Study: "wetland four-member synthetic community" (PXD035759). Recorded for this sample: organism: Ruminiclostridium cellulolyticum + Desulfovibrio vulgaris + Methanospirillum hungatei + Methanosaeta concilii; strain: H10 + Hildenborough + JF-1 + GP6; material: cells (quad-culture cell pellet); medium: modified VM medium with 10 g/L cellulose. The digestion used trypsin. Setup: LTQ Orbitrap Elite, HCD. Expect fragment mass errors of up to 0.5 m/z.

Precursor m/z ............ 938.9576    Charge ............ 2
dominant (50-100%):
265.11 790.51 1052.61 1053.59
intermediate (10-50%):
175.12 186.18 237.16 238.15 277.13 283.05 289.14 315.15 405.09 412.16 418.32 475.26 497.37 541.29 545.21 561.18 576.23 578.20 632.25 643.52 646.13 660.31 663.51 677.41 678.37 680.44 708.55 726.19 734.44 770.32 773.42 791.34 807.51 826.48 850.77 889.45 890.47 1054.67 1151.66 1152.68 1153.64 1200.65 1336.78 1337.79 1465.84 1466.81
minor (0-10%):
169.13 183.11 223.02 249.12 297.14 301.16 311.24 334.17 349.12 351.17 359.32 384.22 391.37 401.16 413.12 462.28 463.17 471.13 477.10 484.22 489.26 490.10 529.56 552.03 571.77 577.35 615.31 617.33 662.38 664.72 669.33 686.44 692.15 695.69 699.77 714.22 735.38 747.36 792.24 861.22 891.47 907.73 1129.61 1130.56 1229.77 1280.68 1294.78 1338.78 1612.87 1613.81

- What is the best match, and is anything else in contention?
  1) TYFEGQVYVLTSAEGGR (very strong, 99%)

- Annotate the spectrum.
  1052.61 → y10
1053.59 → y10 13C
265.11 → b2
790.51 → y8
1151.66 → y11
1336.78 → y13
237.16 → a2
889.45 → y9
677.41 → y7
1337.79 → y13 13C
1152.68 → y11 13C
1465.84 → y14
791.34 → y8 13C
890.47 → y9 13C
576.23 → y6
678.37 → y7 13C
1466.81 → y14 13C
1200.65 → b10
773.42 → y8-NH3
289.14 → y3
541.29 → b4
175.12 → y1
807.51 → b7-H2O
726.19 → b6
418.32 → y4
412.16 → b3
1613.81 → y15 13C
577.35 → y6 13C
401.16 → y4-NH3
489.26 → y5
1612.87 → y15
384.22 → a3

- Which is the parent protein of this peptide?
  Elongation factor Tu (tuf, B8I5N8, Ruminiclostridium cellulolyticum), residues 309 to 325.

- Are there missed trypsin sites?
  No missed sites.

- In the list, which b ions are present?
  b2, b3, b4, b6 and b10.

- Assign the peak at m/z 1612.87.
  The signal at m/z 1612.87 is annotated y15: the last 15 residues (FEGQVYVLTSAEGGR), charge 1+.